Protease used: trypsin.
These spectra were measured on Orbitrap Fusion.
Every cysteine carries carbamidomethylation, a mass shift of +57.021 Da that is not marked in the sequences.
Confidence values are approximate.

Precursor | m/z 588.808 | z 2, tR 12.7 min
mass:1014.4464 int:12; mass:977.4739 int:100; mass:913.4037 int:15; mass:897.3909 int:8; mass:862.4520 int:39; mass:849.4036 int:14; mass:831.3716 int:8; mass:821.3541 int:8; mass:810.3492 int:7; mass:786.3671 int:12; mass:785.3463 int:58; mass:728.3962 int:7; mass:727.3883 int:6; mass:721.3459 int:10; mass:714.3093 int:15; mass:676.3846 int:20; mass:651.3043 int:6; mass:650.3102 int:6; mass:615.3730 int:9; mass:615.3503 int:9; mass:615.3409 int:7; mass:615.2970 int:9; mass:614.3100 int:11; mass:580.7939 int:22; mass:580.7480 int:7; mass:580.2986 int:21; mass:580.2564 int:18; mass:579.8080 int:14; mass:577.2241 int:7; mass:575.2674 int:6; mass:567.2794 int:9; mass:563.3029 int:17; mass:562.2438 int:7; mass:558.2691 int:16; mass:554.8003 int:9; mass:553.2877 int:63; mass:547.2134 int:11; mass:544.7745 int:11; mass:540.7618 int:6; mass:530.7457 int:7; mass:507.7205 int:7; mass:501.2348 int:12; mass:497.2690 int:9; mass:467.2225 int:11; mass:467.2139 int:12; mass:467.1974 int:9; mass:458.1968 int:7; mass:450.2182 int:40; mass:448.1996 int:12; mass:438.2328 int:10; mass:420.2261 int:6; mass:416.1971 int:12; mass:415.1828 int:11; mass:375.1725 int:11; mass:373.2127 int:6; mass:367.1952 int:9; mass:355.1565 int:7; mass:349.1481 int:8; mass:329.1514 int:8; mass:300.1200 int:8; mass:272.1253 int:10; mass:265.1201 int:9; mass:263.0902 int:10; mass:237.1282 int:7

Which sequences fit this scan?
AKDGELISSEK (almost certain)

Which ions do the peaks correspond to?
b4-NH3 = 355.1565, int(DGEL) = 415.1828, y4 = 450.2182, b5 = 501.2348, y10-NH3 2+ = 544.7745, y10 2+ = 553.2877, y5 = 563.3029, precursor-H2O 2+ = 579.8080, precursor-NH3 2+ = 580.2986, b6 = 614.3100, y6 = 676.3846, b7 = 727.3883, y8 = 862.4520, y9 = 977.4739

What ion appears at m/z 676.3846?
m/z 676.3846 is assigned as y6, that is, the last 6 residues (LISSEK), charge 1+.